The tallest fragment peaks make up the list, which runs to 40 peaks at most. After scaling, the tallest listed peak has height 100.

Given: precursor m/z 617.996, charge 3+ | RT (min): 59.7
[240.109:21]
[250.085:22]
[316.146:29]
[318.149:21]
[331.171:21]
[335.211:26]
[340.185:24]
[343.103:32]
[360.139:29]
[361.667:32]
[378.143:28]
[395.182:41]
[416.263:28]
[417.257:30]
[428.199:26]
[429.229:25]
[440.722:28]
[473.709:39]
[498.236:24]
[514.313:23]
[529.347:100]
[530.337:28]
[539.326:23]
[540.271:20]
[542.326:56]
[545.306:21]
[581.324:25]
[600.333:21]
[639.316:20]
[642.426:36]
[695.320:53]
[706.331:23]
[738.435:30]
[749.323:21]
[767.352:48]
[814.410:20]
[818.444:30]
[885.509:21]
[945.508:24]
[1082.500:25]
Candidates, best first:
1. SVH[Carbamidomethyl]AWEISDQLLQIR: very low
2. [Carbamidomethyl]-SVHAWEISDQLLQIR: very low
3. SVHAWE[Carbamidomethyl]ISDQLLQIR: very low
The site of the modification is ambiguous.
Observed mass: 1850.966 Da
What each peak is under the best match: y3 = 416.263 | b7²⁺ = 440.722 | y4 = 529.347 | y5 = 642.426 | b6-H2O = 749.323 | b6 = 767.352 | y7 = 885.509 | b9 = 1082.500

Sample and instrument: The sample material stems from Homo sapiens. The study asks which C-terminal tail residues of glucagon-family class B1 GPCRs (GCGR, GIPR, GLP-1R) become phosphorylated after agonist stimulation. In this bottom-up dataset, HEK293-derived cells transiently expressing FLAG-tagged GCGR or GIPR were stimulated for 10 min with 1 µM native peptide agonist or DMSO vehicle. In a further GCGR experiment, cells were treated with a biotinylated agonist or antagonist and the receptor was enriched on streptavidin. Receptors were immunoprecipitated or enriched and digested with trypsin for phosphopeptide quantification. Conditions of this sample: strain: FreeStyle 293-F; material: cells; treatment: glucagon (1-29); dose: 1 µM; time: 10 min. Protease: trypsin.